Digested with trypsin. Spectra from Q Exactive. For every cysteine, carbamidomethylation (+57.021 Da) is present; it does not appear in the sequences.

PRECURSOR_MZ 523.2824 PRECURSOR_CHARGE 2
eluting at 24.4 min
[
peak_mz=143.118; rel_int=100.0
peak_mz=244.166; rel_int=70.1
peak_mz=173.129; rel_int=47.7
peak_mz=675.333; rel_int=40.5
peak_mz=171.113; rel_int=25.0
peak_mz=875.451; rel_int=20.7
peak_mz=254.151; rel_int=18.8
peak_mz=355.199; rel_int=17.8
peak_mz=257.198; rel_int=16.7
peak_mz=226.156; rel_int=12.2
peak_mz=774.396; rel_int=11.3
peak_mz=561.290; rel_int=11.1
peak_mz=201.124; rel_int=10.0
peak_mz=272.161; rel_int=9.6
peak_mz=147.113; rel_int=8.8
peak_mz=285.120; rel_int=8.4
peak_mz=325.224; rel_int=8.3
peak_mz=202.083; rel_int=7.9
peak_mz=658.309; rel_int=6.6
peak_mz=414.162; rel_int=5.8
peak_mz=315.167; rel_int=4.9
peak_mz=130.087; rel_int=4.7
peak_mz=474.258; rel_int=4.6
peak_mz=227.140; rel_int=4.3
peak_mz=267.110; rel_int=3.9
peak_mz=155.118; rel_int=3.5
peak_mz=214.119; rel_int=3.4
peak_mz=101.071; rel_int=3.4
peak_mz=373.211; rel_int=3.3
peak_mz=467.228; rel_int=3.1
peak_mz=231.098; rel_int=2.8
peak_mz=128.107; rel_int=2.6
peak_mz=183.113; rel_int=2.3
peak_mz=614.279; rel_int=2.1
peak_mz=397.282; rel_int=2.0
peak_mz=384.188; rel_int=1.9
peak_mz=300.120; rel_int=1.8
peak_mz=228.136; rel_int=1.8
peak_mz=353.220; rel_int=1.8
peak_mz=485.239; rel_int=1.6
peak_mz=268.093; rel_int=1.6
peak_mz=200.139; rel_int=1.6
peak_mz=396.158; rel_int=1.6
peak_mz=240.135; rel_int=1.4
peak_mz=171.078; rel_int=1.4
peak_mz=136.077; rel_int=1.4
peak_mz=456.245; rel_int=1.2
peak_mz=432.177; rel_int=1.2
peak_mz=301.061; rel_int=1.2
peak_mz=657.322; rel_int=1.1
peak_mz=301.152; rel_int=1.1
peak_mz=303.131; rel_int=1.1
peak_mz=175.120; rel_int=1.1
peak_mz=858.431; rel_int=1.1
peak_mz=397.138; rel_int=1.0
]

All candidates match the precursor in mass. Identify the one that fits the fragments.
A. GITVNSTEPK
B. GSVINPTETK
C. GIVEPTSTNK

Answer: A
Matched b and y ions stand at 10 for A, 1 for B and 3 for C.

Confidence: 0.99
Fragment matches: 143.118 (a(2)), 244.166 (y(2)), 173.129 (internal TV-CO), 675.333 (y(6)), 171.113 (b(2)), 875.451 (y(8)), 254.151 (b(3)-H2O), 355.199 (y(3)-H2O), 226.156 (y(2)-H2O), 774.396 (y(7)), 561.290 (y(5)), 201.124 (internal TV), 272.161 (b(3)), 147.113 (y(1)), 285.120 (internal NST-H2O), 202.083 (internal NS), 658.309 (y(6)-NH3), 315.167 (internal TVN), 130.087 (y(1)-NH3), 474.258 (y(4)), 227.140 (y(2)-NH3), 214.119 (internal VN), 373.211 (y(3)), 231.098 (internal TE), 183.113 (internal TV-H2O), 353.220 (b(4)-H2O), 456.245 (y(4)-H2O), 657.322 (y(6)-H2O), 301.152 (internal VNS), 303.131 (internal NST), 858.431 (y(8)-NH3)